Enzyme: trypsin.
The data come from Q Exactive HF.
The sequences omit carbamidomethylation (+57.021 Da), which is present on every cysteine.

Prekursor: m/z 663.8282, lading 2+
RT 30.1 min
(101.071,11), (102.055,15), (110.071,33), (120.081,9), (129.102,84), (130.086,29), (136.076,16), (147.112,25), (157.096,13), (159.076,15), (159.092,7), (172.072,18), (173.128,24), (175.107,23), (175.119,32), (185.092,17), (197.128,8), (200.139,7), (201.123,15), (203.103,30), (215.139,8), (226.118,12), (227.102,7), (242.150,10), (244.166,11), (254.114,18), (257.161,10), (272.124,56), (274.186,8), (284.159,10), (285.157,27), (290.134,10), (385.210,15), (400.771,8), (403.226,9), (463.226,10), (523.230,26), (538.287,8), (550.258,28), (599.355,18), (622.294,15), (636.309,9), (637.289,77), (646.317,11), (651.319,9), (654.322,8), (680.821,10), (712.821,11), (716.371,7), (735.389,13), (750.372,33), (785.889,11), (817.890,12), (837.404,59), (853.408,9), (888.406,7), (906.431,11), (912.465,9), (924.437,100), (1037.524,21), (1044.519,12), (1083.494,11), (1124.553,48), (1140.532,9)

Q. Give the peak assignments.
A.
| m/z | ion |
|---|---|
| 173.128 | internal SL-CO |
| 175.107 | a2 |
| 175.119 | y1 |
| 185.092 | b2-H2O |
| 201.123 | internal SL |
| 203.103 | b2 |
| 272.124 | b3-H2O |
| 290.134 | b3 |
| 385.210 | b4-H2O |
| 463.226 | y4 |
| 550.258 | y5 |
| 637.289 | y6 |
| 750.372 | y7 |
| 837.404 | y8 |
| 906.431 | y9-H2O |
| 924.437 | y9 |
| 1037.524 | y10 |
| 1124.553 | y11 |

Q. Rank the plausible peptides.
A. TTSLSSLSSSSNR
Posterior probability: 0.99

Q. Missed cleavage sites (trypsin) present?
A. No missed sites.

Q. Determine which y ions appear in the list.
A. y1, y4, y5, y6, y7, y8, y9, y10 and y11.

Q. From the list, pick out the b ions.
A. b2 and b3.

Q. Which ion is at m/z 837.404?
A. The peak at m/z 837.404 belongs to y8, i.e. the last 8 residues (SLSSSSNR), charge 1+.